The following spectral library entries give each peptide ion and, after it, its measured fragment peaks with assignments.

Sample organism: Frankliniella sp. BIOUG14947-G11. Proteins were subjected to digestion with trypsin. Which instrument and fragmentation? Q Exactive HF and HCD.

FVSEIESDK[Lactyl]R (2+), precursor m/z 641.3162
  110.072 / 172
  120.081 / 542 "immonium F"
  121.451 / 82
  129.102 / 81
  136.076 / 82
  148.628 / 69
  152.070 / 168
  156.102 / 139
  157.134 / 78
  159.113 / 77
  173.128 / 136
  175.118 / 159 "y1"
  185.128 / 95
  187.144 / 354
  203.102 / 85
  215.139 / 119
  217.081 / 112 "internal-SE"
  219.149 / 845 "a2"
  230.113 / 120
  231.097 / 132
  247.144 / 292 "b2"
  260.493 / 69
  301.006 / 274
  375.234 / 286 "y2"
  401.718 / 97
  417.917 / 65
  428.743 / 82
  437.257 / 114
  445.208 / 80 "b4-H2O"
  451.252 / 77
  518.248 / 77 "y8^2+"
  577.293 / 203 "y4"
  606.261 / 65
  664.342 / 117
  706.336 / 501 "y5"
  802.426 / 178
  811.410 / 159
  819.417 / 373 "y6"
  852.366 / 92
  901.494 / 211
  948.462 / 154 "y7"
  1002.509 / 71
  1035.495 / 1000 "y8"
  1044.575 / 77
  1051.640 / 74
  1066.502 / 195
  1128.359 / 86
  1223.810 / 75
Confidence: fairly confident, 90%

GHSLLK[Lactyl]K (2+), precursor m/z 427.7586
  110.072 / 228 "immonium H"
  120.081 / 118
  121.101 / 50
  122.072 / 61
  129.102 / 301 "y1-H2O"
  130.086 / 183 "y1-NH3"
  136.076 / 42
  139.111 / 156
  140.143 / 227
  147.113 / 248 "y1"
  150.066 / 70
  156.102 / 688
  162.169 / 29
  164.920 / 42
  166.061 / 45
  167.055 / 46
  167.093 / 253 "a2"
  172.097 / 73
  173.129 / 181
  175.119 / 37
  178.061 / 181
  185.117 / 147
  186.123 / 37
  195.088 / 701 "b2"
  201.123 / 42
  203.128 / 1000
  224.925 / 47
  225.098 / 70
  234.098 / 37
  251.151 / 38
  258.986 / 32
  260.197 / 30
  264.109 / 105 "b3-H2O"
  282.119 / 62 "b3"
  284.213 / 26
  288.887 / 31
  298.136 / 52
  299.682 / 263
  300.989 / 56
  301.011 / 182
  302.171 / 57
  312.155 / 30
  313.174 / 140
  314.208 / 82 "internal-SLL"
  314.847 / 35
  330.165 / 101
  334.720 / 35
  338.183 / 32 "internal-HSL"
  340.681 / 65
  347.229 / 249 "y2"
  359.028 / 151
  359.239 / 33
  361.701 / 92
  367.153 / 37
  382.228 / 48
  383.726 / 52
  390.241 / 34 "y6-H2O^2+"
  392.740 / 33
  395.149 / 45
  395.204 / 43 "b4"
  399.202 / 37
  399.246 / 92 "y6^2+"
  408.888 / 54
  409.807 / 148
  410.239 / 402
  412.177 / 47
  418.753 / 196 "precursor-H2O^2+"
  441.199 / 43
  459.208 / 175
  460.312 / 143 "y3"
  488.281 / 83
  490.276 / 48 "b5-H2O"
  501.305 / 64
  508.288 / 57 "b5"
  517.329 / 41
  525.314 / 33
  552.264 / 45
  556.262 / 69
  558.324 / 60
  573.396 / 120 "y4"
  592.812 / 61
  595.266 / 124
  598.357 / 207
  627.296 / 46
  630.074 / 30
  630.419 / 48
  660.428 / 502 "y5"
  708.407 / 67 "b6"
  726.412 / 54
Confidence: fairly confident, 90%

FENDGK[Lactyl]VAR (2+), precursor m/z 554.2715
  110.071 / 82
  120.081 / 958 "immonium F"
  129.102 / 157
  129.655 / 37
  130.086 / 41
  136.075 / 66
  143.118 / 199 "internal-VA-CO"
  145.827 / 34
  147.113 / 81
  156.102 / 483
  171.113 / 130 "internal-VA"
  171.120 / 39
  173.128 / 107
  173.550 / 38
  175.119 / 168 "y1"
  186.091 / 65
  188.139 / 39
  198.209 / 40
  199.771 / 45
  204.134 / 98
  206.917 / 36
  212.316 / 57
  213.536 / 44
  229.154 / 42
  246.156 / 176 "y2"
  249.123 / 616 "a2"
  262.084 / 37
  272.160 / 49
  275.170 / 53
  277.118 / 365 "b2"
  301.001 / 133
  315.166 / 63
  319.143 / 40
  345.223 / 118 "y3"
  362.202 / 95
  367.194 / 123
  371.228 / 189 "internal-K[Lactyl]VA"
  451.836 / 37
  469.240 / 195
  504.758 / 59
  510.290 / 43
  545.339 / 53 "y4"
  566.294 / 49
  602.362 / 361 "y5"
  623.313 / 210
  682.335 / 83
  717.390 / 245 "y6"
  737.356 / 485
  740.342 / 135
  748.321 / 51
  813.418 / 39 "y7-H2O"
  814.403 / 109 "y7-NH3"
  831.430 / 1000 "y7"
  937.468 / 280
  942.461 / 72 "y8-H2O"
  943.441 / 42 "y8-NH3"
  960.471 / 216 "y8"
  971.445 / 67
  1008.509 / 85
Confidence: fairly confident, 90%

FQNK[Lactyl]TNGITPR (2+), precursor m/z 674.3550
  110.071 / 39
  120.081 / 687 "immonium F"
  121.076 / 47
  129.102 / 65
  134.231 / 39
  138.564 / 37
  139.016 / 42
  156.102 / 191
  157.132 / 41
  162.976 / 44
  165.102 / 372
  170.553 / 37
  172.097 / 52
  173.128 / 55
  173.950 / 39
  175.119 / 65 "y1"
  212.052 / 73
  227.952 / 43
  251.331 / 44
  255.144 / 50 "y2-NH3"
  259.107 / 129 "b2-NH3"
  261.155 / 41
  272.171 / 367 "y2"
  276.134 / 453 "b2"
  301.013 / 60
  315.166 / 96 "internal-NK[Lactyl]"
  329.191 / 39 "y6^2+"
  340.549 / 45
  359.101 / 67
  373.219 / 389 "y3"
  390.175 / 57 "b3"
  419.853 / 57
  426.200 / 64
  483.848 / 37
  543.323 / 153 "y5"
  590.292 / 87 "b4"
  591.812 / 106 "y10-H2O^2+"
  648.321 / 58
  656.834 / 199
  657.371 / 194 "y6"
  758.415 / 585 "y7"
  771.894 / 59
  952.216 / 48
  958.532 / 224 "y8"
  1055.546 / 114 "y9-NH3"
  1072.573 / 1000 "y9"
  1106.563 / 41
  1211.601 / 71
  1361.257 / 46
Confidence: fairly confident, 90%

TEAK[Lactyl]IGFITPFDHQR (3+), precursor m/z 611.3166
  120.081 / 179 "immonium F"
  126.134 / 40
  130.051 / 41
  139.765 / 32
  140.070 / 53
  156.102 / 430
  168.066 / 81
  173.128 / 86
  175.119 / 48 "y1"
  177.102 / 57
  185.092 / 60
  203.102 / 483 "a2"
  204.046 / 34
  213.086 / 38 "b2-H2O"
  215.139 / 80 "internal-IT"
  221.085 / 43
  231.097 / 460 "b2"
  239.095 / 92
  240.094 / 48
  272.160 / 294 "internal-AK[Lactyl]"
  286.212 / 95
  299.062 / 92
  300.993 / 98
  301.013 / 62
  302.135 / 67 "b3"
  303.177 / 44 "y2"
  318.180 / 98 "internal-IGF"
  319.160 / 77
  355.069 / 371
  356.070 / 550
  362.205 / 38 "internal-FIT"
  383.192 / 84
  400.195 / 384 "y6^2+"
  403.269 / 59
  419.228 / 121 "internal-GFIT"
  440.236 / 268 "y3"
  450.720 / 149 "y7^2+"
  482.437 / 37
  487.199 / 37
  502.250 / 128 "b4"
  512.229 / 40
  555.264 / 92 "y4"
  580.796 / 37 "y9^2+"
  589.335 / 51
  609.307 / 178 "y10^2+"
  663.576 / 33
  665.848 / 82 "y11^2+"
  672.356 / 78 "b6"
  702.330 / 99 "y5"
  782.360 / 50 "y6-NH3"
  799.383 / 1000 "y6"
  801.418 / 141 "y13^2+"
  819.425 / 105 "b7"
  900.430 / 429 "y7"
  1013.512 / 116 "y8"
  1217.607 / 231 "y10"
  1301.042 / 41
  1330.690 / 70 "y11"
  1820.070 / 39
  1884.199 / 45
Confidence: fairly confident, 90%